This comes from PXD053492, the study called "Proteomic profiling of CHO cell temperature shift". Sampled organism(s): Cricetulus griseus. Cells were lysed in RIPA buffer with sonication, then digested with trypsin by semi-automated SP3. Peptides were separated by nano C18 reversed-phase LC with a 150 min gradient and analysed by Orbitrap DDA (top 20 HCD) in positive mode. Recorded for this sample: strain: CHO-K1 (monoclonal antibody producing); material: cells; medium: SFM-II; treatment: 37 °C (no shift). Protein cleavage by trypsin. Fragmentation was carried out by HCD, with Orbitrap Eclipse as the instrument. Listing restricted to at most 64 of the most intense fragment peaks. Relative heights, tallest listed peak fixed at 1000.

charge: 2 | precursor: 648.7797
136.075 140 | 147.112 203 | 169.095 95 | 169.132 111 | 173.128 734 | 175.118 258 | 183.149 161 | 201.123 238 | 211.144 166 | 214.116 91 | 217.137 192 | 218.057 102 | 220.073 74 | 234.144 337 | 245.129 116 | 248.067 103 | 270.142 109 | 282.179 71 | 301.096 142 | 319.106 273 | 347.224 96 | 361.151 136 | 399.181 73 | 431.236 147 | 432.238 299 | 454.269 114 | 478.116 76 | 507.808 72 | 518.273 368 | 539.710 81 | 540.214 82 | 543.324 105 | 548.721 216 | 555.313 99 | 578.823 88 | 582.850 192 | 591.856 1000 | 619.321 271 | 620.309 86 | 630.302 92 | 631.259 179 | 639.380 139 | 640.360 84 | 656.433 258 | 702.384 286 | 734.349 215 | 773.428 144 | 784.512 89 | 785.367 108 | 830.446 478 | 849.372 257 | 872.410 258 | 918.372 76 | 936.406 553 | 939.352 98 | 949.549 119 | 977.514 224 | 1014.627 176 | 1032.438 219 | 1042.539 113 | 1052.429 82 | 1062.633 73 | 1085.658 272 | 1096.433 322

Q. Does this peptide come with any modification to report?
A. Yes: carbamidomethylation on C3 and oxidation on M9.

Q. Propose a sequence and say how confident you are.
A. SLC(cam)SDDTPM(ox)VR (0.99)

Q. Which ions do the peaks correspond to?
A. 173.128 -> a2, 936.406 -> y8, 518.273 -> y4, 1096.433 -> y9, 619.321 -> y5, 175.118 -> y1, 872.410 -> y8-64, 849.372 -> y7, 201.123 -> b2, 1032.438 -> y9-64, 548.721 -> y9^2+, 734.349 -> y6, 361.151 -> b3
Likely interfering peptide: LPATEKPVLLSK, 2+, precursor 648.40. Ions: 147.112 -> y1, 211.144 -> b2, 234.144 -> y2, 282.179 -> b3, 347.224 -> y3, 640.360 -> b6, 656.433 -> y6, 1085.658 -> y10